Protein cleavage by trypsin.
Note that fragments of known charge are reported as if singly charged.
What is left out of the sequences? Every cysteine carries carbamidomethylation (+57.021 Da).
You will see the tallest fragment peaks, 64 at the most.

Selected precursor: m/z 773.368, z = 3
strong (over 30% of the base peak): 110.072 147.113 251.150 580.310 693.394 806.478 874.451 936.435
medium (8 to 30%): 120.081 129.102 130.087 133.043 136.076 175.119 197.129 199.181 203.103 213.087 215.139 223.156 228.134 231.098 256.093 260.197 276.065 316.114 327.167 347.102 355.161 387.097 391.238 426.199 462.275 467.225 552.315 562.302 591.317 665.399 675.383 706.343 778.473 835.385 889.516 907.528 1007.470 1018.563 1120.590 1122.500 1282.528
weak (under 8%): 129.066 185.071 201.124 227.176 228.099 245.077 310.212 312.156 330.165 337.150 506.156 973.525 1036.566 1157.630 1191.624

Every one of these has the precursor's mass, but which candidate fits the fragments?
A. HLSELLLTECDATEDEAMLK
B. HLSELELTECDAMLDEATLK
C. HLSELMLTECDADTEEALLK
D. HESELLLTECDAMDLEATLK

The answer is HLSELLLTECDATEDEAMLK, option A.

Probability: 99%
Labelled peaks: 110.072 [immonium H], 129.102 [y1-H2O], 130.087 [y1-NH3], 133.043 [immonium C(cam)], 147.113 [y1], 197.129 [internal LT-H2O], 199.181 [internal LL-CO], 201.124 [internal LS], 203.103 [internal TE-CO], 213.087 [internal TE-H2O], 215.139 [internal LT], 223.156 [a2], 227.176 [internal LL], 231.098 [internal TE], 245.077 [internal ED], 251.150 [b2], 260.197 [y2], 276.065 [internal CD], 312.156 [internal LSE-H2O], 316.114 [internal DEA], 330.165 [internal LSE], 347.102 [internal CDA], 391.238 [y3], 462.275 [y4], 467.225 [b4], 506.156 [internal TECD], 552.315 [a5], 562.302 [b5-H2O], 580.310 [b5], 591.317 [y5], 665.399 [a6], 675.383 [b6-H2O], 693.394 [b6], 706.343 [y6], 806.478 [b7], 835.385 [y7], 889.516 [b8-H2O], 907.528 [b8], 936.435 [y8], 1007.470 [y9], 1018.563 [b9-H2O], 1036.566 [b9], 1122.500 [y10], 1282.528 [y11]